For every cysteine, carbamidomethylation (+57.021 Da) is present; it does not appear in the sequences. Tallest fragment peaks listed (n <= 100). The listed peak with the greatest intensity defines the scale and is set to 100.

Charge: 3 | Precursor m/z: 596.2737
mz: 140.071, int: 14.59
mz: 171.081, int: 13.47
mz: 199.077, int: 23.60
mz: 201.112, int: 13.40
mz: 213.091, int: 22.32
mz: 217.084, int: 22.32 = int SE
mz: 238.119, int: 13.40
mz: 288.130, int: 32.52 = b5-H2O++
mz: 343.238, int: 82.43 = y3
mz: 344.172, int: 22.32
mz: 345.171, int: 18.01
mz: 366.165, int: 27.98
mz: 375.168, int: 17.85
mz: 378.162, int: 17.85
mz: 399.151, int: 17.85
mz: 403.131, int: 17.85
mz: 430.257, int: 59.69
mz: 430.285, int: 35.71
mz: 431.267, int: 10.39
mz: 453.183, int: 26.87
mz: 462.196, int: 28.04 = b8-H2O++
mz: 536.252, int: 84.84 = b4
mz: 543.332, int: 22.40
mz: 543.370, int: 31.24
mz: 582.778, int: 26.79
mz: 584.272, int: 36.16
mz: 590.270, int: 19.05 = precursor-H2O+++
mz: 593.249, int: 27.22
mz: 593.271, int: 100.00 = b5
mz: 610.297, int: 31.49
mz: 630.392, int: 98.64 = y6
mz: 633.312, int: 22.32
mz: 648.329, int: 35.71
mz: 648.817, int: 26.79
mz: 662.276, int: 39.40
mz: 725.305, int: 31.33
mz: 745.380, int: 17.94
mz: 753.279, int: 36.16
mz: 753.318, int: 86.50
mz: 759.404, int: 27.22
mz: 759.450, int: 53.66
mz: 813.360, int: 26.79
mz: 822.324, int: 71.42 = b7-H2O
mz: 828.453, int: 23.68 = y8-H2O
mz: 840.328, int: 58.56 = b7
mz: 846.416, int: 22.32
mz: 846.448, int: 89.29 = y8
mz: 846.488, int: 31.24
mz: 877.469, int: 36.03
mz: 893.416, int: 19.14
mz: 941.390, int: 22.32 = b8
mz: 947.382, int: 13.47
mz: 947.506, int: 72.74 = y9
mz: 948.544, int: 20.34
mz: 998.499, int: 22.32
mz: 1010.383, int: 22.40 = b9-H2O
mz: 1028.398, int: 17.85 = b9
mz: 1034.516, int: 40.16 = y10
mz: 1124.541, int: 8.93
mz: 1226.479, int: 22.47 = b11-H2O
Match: RDYTGCSTSESLSPVK
Confidence: 90%
Elemental formula: C73H119N21O29S
Backbone bonds with an ion: 8 of 15
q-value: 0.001
Species: Homo sapiens
Neutral mass: 1785.799 Da
Stretches of unproven order: R1-T4, S11-S13, P14-K16

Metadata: The sample analysed here came from Homo sapiens. Enzymatic digestion was performed using trypsin. Tandem mass spectra were obtained on TripleTOF 5600.